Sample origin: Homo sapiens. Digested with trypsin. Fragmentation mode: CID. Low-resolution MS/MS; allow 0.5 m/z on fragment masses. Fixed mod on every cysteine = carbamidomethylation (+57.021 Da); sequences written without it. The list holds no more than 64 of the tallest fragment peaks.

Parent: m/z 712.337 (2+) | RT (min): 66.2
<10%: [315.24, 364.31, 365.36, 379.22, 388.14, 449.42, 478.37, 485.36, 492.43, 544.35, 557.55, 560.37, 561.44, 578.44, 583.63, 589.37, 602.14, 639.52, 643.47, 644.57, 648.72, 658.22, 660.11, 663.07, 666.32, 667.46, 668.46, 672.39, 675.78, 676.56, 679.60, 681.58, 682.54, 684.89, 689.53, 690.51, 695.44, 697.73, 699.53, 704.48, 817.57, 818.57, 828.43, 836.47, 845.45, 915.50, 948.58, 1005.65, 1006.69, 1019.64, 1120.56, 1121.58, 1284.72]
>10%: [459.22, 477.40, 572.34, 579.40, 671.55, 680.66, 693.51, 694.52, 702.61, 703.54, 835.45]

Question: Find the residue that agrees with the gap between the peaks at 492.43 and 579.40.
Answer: Gap: 86.97 | Match: serine (S) | Residue mass: 87.03

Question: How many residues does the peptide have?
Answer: Length: 12 residues.

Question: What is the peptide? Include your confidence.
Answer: QEM(+15.99)AIQQSLGM(+15.99)R
Estimated confidence: 99%

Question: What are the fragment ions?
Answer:
y3	379.22
b3-NH3	388.14
b4-NH3	459.22
y4	492.43
b5-NH3	572.34
y5	579.40
b5	589.37
p-H2O²⁺	703.54
b7-NH3	828.43
y7	835.45
y7 13C	836.47
b7	845.45
b8-NH3	915.50
y8	948.58
y9	1019.64

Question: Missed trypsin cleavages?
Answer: No missed cleavages.